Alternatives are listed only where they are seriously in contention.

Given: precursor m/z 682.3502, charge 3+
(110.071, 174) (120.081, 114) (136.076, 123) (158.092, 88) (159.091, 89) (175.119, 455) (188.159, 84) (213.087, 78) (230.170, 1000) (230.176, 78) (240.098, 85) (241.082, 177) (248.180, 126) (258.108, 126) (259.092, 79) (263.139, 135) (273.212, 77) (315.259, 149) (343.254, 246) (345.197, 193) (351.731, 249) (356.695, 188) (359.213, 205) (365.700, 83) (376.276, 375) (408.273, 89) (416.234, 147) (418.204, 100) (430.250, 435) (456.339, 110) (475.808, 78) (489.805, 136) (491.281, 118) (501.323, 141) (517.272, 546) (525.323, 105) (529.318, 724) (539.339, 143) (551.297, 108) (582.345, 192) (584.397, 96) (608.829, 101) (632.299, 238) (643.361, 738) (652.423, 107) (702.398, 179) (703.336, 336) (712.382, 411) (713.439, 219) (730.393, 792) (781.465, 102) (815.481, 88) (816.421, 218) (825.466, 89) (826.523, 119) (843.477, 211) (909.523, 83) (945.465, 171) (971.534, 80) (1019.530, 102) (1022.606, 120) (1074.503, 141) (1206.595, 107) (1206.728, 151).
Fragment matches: y1 (175.119); y3 (418.204); y4 (517.272); y5 (632.299); y6 (703.336); y7 (816.421); y8 (945.465); y9 (1074.503); b1 (359.213); b2 (430.250); b3 (529.318); b4 (643.361); b5 (730.393); b6 (843.477); b7 (971.534); y1-NH3 (158.092); b5-H2O (712.382); b6-H2O (825.466); a3 (501.323); a5 (702.398); a6 (815.481); internal-QE-H2O (240.098); internal-EE-H2O (241.082); internal-QE (258.108); internal-EE (259.092); tag ion (230.170)
Putative IDs:
- [TMT6plex]-EAVNSLQEELADVQDR (confident, 99%)
Modifications: a TMT 6/10/11-plex tag on the N-terminus; Molecular formula: C82[13C]4H142N23[15N]O33; Cleavages seen: 14 of 15; Stretches of unproven order: Q14-D15
Probable second peptide in the scan: [TMT6plex]-LLQELYK[TMT6plex]/2 at m/z 682.93, with y1 (376.276); b2 (456.339); y2 (539.339); b3 (584.397); y3 (652.423); b4 (713.439); y4 (781.465); b5 (826.523); y5 (909.523); y6 (1022.606)

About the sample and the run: Derived from Sus scrofa domesticus. Recorded for this sample: material: lung tissue; tmt mix: control and hydrogen sulfide inhalation lung samples; fraction: fraction 4. The proteins had been digested by trypsin. Peptides were fragmented with HCD and the spectra were recorded on Orbitrap Fusion Lumos.